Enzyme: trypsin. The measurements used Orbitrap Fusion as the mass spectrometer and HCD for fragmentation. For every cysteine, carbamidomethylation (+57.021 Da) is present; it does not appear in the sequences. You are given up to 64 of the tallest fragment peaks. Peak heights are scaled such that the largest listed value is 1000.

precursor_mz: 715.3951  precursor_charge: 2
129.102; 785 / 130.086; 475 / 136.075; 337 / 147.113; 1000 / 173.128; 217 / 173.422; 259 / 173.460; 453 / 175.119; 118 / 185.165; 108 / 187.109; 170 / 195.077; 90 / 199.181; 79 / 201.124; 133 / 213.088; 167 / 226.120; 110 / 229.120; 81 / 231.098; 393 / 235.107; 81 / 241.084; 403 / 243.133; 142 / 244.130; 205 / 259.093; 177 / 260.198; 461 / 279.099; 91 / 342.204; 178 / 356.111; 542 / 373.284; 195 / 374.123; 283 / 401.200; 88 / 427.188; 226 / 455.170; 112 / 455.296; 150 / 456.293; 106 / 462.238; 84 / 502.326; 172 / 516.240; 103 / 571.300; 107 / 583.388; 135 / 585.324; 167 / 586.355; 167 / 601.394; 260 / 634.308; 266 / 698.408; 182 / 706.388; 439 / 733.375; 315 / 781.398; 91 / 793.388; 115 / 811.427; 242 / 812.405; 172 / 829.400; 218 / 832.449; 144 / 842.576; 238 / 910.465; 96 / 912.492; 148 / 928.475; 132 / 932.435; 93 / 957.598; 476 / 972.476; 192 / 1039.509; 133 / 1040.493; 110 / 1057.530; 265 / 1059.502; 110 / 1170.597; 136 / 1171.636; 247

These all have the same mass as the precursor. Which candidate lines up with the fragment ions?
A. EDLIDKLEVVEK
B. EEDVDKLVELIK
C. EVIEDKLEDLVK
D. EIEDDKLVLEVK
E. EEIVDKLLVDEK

Option B: EEDVDKLVELIK.

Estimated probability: 0.99
Fragment ions: 147.113: y1; 129.102: y1-H2O; 356.111: b3-H2O; 957.598: y8; 130.086: y1-NH3; 260.198: y2; 706.388: parent-H2O 2+; 241.084: b2-H2O; 231.098: a2; 374.123: b3; 601.394: y5; 842.576: y7; 829.400: b7; 244.130: int. DK; 373.284: y3; 342.204: int. LVE; 259.093: b2; 502.326: y4; 586.355: y10 2+; 243.133: int. EL; 1170.597: b10; 583.388: y5-H2O; 201.124: int. VE-CO; 1039.509: b9-H2O; 928.475: b8; 1040.493: b9-NH3; 910.465: b8-H2O; 229.120: int. VE